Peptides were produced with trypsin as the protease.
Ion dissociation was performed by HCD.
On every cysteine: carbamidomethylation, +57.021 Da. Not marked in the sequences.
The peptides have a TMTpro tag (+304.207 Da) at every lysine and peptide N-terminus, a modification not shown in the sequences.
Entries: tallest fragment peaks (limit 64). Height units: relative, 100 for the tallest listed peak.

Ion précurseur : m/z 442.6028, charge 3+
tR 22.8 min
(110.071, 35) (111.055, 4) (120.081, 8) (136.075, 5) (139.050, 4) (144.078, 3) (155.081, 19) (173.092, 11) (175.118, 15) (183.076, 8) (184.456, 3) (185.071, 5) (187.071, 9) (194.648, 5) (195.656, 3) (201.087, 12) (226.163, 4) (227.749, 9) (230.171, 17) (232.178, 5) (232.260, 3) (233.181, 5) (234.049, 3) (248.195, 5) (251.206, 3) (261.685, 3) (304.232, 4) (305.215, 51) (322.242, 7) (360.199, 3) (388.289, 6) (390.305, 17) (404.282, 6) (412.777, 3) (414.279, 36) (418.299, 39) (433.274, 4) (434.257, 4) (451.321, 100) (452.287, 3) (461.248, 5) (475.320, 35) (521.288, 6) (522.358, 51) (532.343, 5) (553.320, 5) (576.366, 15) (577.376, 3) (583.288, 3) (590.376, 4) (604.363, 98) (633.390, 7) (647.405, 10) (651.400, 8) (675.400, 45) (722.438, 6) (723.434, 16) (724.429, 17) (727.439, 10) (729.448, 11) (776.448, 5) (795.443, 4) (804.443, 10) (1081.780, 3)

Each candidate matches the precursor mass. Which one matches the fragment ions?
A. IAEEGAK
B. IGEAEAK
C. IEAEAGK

B. Matches among the b and y ions: 6 for A, 11 for B and 3 for C.

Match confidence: 99%
Marked peaks:
  173.092 EA-CO internal
  183.076 EA-H2O internal
  187.071 GE internal
  201.087 EA internal
  226.163 y1²⁺
  261.685 y2²⁺
  305.215 intact tag
  390.305 a1
  418.299 b1
  451.321 y1
  475.320 b2
  522.358 y2
  576.366 a3
  604.363 b3
  633.390 y3-H2O
  647.405 a4
  651.400 y3
  675.400 b4
  722.438 y4
  776.448 a5
  804.443 b5